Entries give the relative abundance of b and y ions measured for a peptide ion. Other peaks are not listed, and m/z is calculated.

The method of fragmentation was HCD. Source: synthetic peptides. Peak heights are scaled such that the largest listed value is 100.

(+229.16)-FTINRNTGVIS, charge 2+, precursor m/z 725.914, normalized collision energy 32
219.134 = 10 <y2>
377.239 = 11 <b1>
431.261 = 10 <b5 2+>
478.286 = 7 <b2>
488.282 = 5 <b6 2+>
538.806 = 6 <b7 2+>
567.317 = 21 <b8 2+>
591.370 = 6 <b3>
616.851 = 93 <b9 2+>
673.393 = 100 <b10 2+>
705.413 = 7 <b4>
746.416 = 2 <y7>
860.458 = 6 <y8>
973.543 = 8 <y9>
975.557 = 2 <b6>
1074.590 = 26 <y10>
1133.626 = 3 <b8>
1232.695 = 16 <b9>

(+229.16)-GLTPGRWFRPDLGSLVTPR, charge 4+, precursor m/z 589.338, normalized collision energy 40
175.119 = 53 <y1>
272.172 = 37 <y2>
287.192 = 20 <b1>
373.219 = 32 <y3>
400.276 = 57 <b2>
406.253 = 23 <b6 2+>
434.254 = 16 <b9 3+>
472.288 = 59 <y4>
499.293 = 6 <b7 2+>
501.323 = 64 <b3>
504.947 = 100 <b11 3+>
542.642 = 4 <b12 3+>
561.649 = 7 <b13 3+>
572.827 = 10 <b8 2+>
585.372 = 23 <y5>
590.660 = 29 <b14 3+>
605.849 = 3 <y11 2+>
618.676 = 9 <y16 3+>
628.354 = 40 <b15 3+>
650.877 = 6 <b9 2+>
655.398 = 11 <b5>
661.377 = 15 <b16 3+>
672.404 = 24 <y6>
679.383 = 21 <y12 2+>
695.060 = 5 <b17 3+>
699.404 = 4 <b10 2+>
727.411 = 13 <b18 3+>
729.425 = 49 <y7>
756.917 = 7 <b11 2+>
772.423 = 20 <y13 2+>
813.459 = 4 <b12 2+>
841.970 = 11 <b13 2+>
842.509 = 74 <y8>
850.473 = 6 <y14 2+>
885.486 = 9 <b14 2+>
927.510 = 5 <y16 2+>
942.028 = 12 <b15 2+>
957.536 = 10 <y9>
1054.589 = 28 <y10>

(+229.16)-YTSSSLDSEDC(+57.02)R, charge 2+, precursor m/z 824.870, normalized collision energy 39
175.119 = 10 <y1>
335.150 = 100 <y2>
393.234 = 16 <b1>
450.177 = 6 <y3>
494.281 = 7 <b2>
581.313 = 4 <b3>
666.251 = 24 <y5>
668.345 = 6 <b4>
755.377 = 8 <b5>
781.278 = 2 <y6>
868.461 = 2 <b6>
981.394 = 2 <y8>
983.488 = 12 <b7>
1068.426 = 2 <y9>
1070.520 = 2 <b8>
1155.458 = 2 <y10>
1199.563 = 1 <b9>
1256.506 = 4 <y11>
1314.590 = 5 <b10>

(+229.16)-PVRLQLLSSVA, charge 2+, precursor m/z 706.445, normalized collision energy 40
189.123 = 34 <y2>
276.155 = 3 <y3>
412.271 = 55 <b5 2+>
426.291 = 15 <b2>
468.813 = 56 <b6 2+>
525.355 = 76 <b7 2+>
568.871 = 99 <b8 2+>
582.393 = 8 <b3>
612.387 = 100 <b9 2+>
661.922 = 18 <b10 2+>
695.477 = 11 <b4>
823.535 = 17 <b5>
936.619 = 22 <b6>
1049.703 = 13 <b7>
1136.735 = 10 <b8>
1223.767 = 17 <b9>

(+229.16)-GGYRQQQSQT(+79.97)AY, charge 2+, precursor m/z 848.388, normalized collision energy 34
182.081 = 17 <y1>
253.118 = 11 <y2>
287.192 = 11 <b1>
344.213 = 5 <b2>
460.251 = 14 <b6 2+>
507.276 = 12 <b3>
524.280 = 39 <b7 2+>
567.796 = 38 <b8 2+>
631.826 = 100 <b9 2+>
663.378 = 16 <b4>
919.495 = 11 <b6>
1047.553 = 13 <b7>
1134.585 = 14 <b8>
1262.644 = 21 <b9>
1443.658 = 23 <b10>

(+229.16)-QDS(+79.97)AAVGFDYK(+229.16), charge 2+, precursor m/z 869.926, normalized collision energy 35
358.229 = 29 <b1>
376.276 = 65 <y1>
473.256 = 50 <b2>
539.339 = 100 <y2>
654.366 = 14 <y3>
782.328 = 7 <b5>
801.434 = 15 <y4>
858.456 = 36 <y5>
881.397 = 4 <b6>
957.524 = 15 <y6>
1028.561 = 7 <y7>
1099.599 = 12 <y8>

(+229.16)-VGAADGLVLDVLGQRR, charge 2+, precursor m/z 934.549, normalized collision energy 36
175.119 = 75 <y1>
329.239 = 29 <b1>
331.220 = 4 <y2>
386.260 = 13 <b2>
457.297 = 13 <b3>
516.300 = 8 <y4>
528.334 = 13 <b4>
613.372 = 37 <y11 2+>
629.384 = 4 <y5>
643.361 = 100 <b5>
728.453 = 52 <y6>
770.434 = 4 <y15 2+>
813.467 = 23 <b7>
843.480 = 6 <y7>
847.494 = 25 <b15 2+>
912.535 = 21 <b8>
956.564 = 6 <y8>
1025.619 = 8 <b9>
1140.646 = 65 <b10>
1168.716 = 6 <y10>
1225.738 = 50 <y11>
1239.715 = 10 <b11>
1352.799 = 6 <b12>
1537.879 = 4 <b14>
1539.860 = 6 <y15>
1693.980 = 13 <b15>

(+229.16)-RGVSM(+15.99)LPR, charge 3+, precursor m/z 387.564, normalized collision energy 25
136.589 = 3 <y2 2+>
175.119 = 49 <y1>
193.639 = 31 <b1 2+>
222.150 = 20 <b2 2+>
266.649 = 4 <y4 2+>
271.684 = 6 <b3 2+>
272.172 = 100 <y2>
310.165 = 20 <y5 2+>
315.200 = 22 <b4 2+>
385.256 = 74 <y3>
388.718 = 71 <b5 2+>
445.260 = 91 <b6 2+>
493.786 = 8 <b7 2+>
532.291 = 25 <y4>
619.323 = 33 <y5>
718.392 = 4 <y6>
775.413 = 6 <y7>
776.429 = 8 <b5>

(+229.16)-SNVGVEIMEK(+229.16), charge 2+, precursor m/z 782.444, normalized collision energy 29
317.202 = 44 <b1>
376.276 = 100 <y1>
431.245 = 62 <b2>
505.318 = 46 <y2>
530.314 = 88 <b3>
587.335 = 38 <b4>
636.359 = 56 <y3>
686.403 = 58 <b5>
749.443 = 59 <y4>
815.446 = 74 <b6>
878.485 = 57 <y5>
928.530 = 39 <b7>
977.554 = 18 <y6>
1034.575 = 85 <y7>
1059.571 = 19 <b8>
1133.644 = 19 <y8>
1188.613 = 40 <b9>
1247.687 = 22 <y9>